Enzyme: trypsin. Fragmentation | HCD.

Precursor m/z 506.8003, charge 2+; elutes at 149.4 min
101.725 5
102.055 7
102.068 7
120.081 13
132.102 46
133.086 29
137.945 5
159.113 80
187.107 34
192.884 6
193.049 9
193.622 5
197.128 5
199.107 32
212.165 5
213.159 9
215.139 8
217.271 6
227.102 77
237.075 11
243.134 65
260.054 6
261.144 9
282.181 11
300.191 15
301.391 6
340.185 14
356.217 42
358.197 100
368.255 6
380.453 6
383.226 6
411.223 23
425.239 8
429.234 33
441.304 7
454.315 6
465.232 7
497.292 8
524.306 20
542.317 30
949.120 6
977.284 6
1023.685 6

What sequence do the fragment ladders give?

The precursor has m/z 506.8003 and charge 2+, which gives a neutral mass of 1011.586 Da.

Starting from water plus a proton (19.018), the y series reads from the C-terminus:
y1 132.102: +113.084 = L/I
y2 261.144: +129.042 = E
y3 358.197: +97.053 = P
Going from the last y ion to the whole peptide (MH+): 654.40 = an unread stretch

The b ladder begins at 1.007 (a proton) and is read from the N-terminus:
b2 187.107: +186.100 = maybe S + V; order not shown
b3 300.191: +113.084 = L/I
b4 429.234: +129.043 = E
b5 542.317: +113.083 = L/I

The complement of y 358.197 lies 113.09 from b 542.317: L/I

These singly charged ions give only part of the sequence: <186.100>LELLPEL. Each L may be isoleucine.

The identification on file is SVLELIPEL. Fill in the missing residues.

- SV: calculated 186.100, observed 186.100
Its calculated mass is 1011.585 Da, and the precursor gives 1011.586.

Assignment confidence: confident
Explained peaks: imm E = 102.055 | y1 = 132.102 | a2 = 159.113 | b2 = 187.107 | int. PE-28 = 199.107 | int. VL = 213.159 | int. PE = 227.102 | y2-18 = 243.134 | y2 = 261.144 | b3-18 = 282.181 | b3 = 300.191 | y3-18 = 340.185 | int. LEL = 356.217 | y3 = 358.197 | b4-18 = 411.223 | b4 = 429.234 | b5-18 = 524.306 | b5 = 542.317